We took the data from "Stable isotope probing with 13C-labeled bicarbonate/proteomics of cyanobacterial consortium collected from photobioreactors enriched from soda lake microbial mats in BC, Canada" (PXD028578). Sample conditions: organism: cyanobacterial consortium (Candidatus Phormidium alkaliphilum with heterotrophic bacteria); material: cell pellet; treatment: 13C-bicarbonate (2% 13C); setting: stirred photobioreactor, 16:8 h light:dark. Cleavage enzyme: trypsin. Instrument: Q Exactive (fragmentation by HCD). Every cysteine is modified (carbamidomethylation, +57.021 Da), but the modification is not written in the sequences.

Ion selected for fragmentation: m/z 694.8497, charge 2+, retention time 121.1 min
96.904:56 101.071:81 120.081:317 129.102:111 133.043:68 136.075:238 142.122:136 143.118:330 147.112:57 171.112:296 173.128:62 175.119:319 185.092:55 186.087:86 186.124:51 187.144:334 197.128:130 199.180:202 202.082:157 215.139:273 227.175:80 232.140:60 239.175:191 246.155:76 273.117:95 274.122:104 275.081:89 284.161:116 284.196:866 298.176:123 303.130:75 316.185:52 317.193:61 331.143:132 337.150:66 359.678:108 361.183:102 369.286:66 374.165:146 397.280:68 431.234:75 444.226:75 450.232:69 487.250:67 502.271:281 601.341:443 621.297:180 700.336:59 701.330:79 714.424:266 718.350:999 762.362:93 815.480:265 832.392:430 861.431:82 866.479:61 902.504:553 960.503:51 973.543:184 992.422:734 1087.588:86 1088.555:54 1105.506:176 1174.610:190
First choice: GLLICNPPYGER [very likely]
Bonds covered: 8 of 11
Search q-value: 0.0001
Measured neutral mass: 1387.685 Da
Residues the ladder does not order: G1-L2, P8-Y9, G10-E11
Interpreted peaks: 133.04: C(cam) immonium, 136.08: Y immonium, 143.12: a2, 171.11: b2, 175.12: y1, 199.18: int(LL-CO), 227.18: int(LL), 274.12: int(IC), 275.08: int(CN), 284.20: b3, 359.68: y6(2+), 361.18: y3, 369.29: a4, 397.28: b4, 621.30: y5, 700.34: y6-H2O, 701.33: y6-NH3, 718.35: y6, 832.39: y7, 992.42: y8, 1105.51: y9
Apparently also in the isolation window: ITSNASTIVANAAR, 2+, precursor 694.88. Ions: 215.14: b2, 246.16: y2, 317.19: y3, 431.23: y4, 487.25: b5, 502.27: y5, 601.34: y6, 714.42: y7, 902.50: y9, 973.54: y10, 1087.59: y11, 1174.61: y12